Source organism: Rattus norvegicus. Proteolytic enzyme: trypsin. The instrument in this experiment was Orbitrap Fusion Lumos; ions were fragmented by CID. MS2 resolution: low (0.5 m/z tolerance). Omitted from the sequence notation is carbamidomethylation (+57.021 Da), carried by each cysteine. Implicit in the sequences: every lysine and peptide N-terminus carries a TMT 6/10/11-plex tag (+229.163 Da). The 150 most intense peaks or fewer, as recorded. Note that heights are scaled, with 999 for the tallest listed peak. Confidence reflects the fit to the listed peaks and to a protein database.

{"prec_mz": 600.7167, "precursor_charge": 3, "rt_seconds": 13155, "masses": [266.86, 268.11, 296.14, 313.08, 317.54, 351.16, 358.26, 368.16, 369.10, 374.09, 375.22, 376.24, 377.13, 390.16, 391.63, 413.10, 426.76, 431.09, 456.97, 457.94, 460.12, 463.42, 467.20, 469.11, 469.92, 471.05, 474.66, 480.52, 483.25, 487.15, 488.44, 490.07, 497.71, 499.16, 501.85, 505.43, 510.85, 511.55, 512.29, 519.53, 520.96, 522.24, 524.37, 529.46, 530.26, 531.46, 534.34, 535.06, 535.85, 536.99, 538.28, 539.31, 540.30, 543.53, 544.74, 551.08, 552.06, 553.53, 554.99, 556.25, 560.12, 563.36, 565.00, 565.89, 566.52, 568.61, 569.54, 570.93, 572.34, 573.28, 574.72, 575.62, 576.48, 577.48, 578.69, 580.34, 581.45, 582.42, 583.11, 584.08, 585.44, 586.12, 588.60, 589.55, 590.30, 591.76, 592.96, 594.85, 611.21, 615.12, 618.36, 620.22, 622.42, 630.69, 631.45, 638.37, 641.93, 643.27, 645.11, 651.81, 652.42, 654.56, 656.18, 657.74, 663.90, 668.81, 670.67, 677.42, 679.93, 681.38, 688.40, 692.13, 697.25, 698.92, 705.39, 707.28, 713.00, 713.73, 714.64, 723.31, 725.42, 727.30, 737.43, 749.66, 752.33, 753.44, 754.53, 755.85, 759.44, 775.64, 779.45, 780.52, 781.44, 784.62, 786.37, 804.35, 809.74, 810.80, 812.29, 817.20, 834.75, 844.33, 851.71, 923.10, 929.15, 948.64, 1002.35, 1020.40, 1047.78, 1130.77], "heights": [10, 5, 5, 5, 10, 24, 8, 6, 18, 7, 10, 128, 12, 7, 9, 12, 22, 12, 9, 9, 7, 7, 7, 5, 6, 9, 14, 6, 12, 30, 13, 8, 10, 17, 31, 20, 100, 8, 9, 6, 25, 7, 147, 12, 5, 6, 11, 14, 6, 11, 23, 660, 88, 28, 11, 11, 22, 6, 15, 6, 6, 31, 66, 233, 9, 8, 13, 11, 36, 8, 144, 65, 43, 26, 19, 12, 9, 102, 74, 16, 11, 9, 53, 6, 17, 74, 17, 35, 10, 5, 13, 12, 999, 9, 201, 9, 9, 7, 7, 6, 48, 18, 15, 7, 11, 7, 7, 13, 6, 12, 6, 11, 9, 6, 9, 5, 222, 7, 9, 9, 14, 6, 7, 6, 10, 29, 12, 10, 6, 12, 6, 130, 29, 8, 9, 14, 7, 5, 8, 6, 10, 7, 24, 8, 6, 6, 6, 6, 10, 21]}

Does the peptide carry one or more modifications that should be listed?
Nope.

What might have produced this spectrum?
LGLPAVPAVTLYK
Estimated confidence: 99%

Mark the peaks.
| m/z | ion |
|---|---|
| 376.24 | y1 |
| 377.13 | y1 isotope |
| 426.76 | y5 2+ |
| 501.85 | y7-H2O 2+ |
| 510.85 | y7 2+ |
| 524.37 | b9 2+ |
| 539.31 | y2 |
| 540.30 | y2 isotope |
| 565.89 | b10-H2O 2+ |
| 574.72 | b10 2+ |
| 582.42 | a4 |
| 594.85 | prec-H2O 3+ |
| 622.42 | b11-H2O 2+ |
| 631.45 | b11 2+ |
| 652.42 | y3 |
| 713.00 | b12 2+ |
| 753.44 | y4 |
| 754.53 | y4 isotope |
| 780.52 | b6 |
| 781.44 | b6 isotope |
| 1130.77 | b10-H2O |